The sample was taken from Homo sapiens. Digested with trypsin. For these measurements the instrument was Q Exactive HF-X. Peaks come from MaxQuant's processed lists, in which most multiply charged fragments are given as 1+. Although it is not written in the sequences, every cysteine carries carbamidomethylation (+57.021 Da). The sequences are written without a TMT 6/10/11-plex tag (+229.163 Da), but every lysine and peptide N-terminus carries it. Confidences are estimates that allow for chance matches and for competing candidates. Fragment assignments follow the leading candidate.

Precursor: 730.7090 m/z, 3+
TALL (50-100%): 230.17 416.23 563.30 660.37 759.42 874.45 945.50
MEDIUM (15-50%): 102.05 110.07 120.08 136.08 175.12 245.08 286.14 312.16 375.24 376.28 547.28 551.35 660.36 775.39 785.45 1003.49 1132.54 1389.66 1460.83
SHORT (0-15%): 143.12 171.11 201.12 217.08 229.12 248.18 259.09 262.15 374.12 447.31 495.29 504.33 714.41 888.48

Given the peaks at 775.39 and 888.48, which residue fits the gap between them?
The peaks are 113.09 apart, matching leucine or isoleucine (L/I) with residue mass 113.08.

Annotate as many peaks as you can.
y1 +R at 175.12; y2 +S at 262.15; y3 +L at 375.24; y5 +GD at 547.28; y6 +L at 660.37; y7 +D at 775.39; y8 +L at 888.48; y9 +G at 945.50; b2 +AD at 416.23; b3 +F at 563.30; b4 +P at 660.36; b5 +V at 759.42; b6 +D at 874.45; b7 +E at 1003.49; b8 +E at 1132.54; int LG-CO at 143.12; int LG at 171.11; int LS at 201.12; int DE-CO at 217.08; int LD at 229.12; int DE at 245.08; int EE at 259.09; int GLD at 286.14; int PVD at 312.16; int DEE at 374.12; imm(E) at 102.05; imm(F) at 120.08; cleaved tag at 230.17

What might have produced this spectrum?
* ADFPVDEELGLDLGDLSR (confidence 99%)

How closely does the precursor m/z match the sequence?
Calc. m/z 730.7091, error -0.1 ppm.